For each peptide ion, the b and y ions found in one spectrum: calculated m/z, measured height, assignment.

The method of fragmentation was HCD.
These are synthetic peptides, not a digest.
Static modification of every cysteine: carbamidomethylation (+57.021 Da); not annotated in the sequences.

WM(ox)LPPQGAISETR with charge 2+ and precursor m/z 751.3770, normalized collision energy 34
175.119/44 "y1";276.167/10 "y2";334.122/36 "b2";447.206/7 "b3";479.751/6 "y9 2+";492.241/5 "y4";528.278/59 "y10 2+";641.312/7 "b5";
733.384/20 "y7";861.442/5 "y8";958.495/31 "y9";1055.548/100 "y10";1168.632/34 "y11"

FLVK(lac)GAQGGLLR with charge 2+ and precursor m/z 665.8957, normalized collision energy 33
175.119/22 "y1";261.160/60 "b2";288.203/5 "y2";360.228/5 "b3";486.285/11 "y9 2+";515.330/13 "y5";535.819/4 "y10 2+";643.389/12 "y6";
714.426/13 "y7";771.447/100 "y8";971.563/63 "y9";1070.632/34 "y10"

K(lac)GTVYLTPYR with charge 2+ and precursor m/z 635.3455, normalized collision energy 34
175.119/33 "y1";258.145/40 "b2";338.182/3 "y2";359.193/54 "b3";435.235/42 "y3";458.261/4 "b4";536.283/37 "y4";649.367/40 "y5";
812.430/100 "y6";911.499/36 "y7";1012.546/30 "y8";1069.568/38 "y9"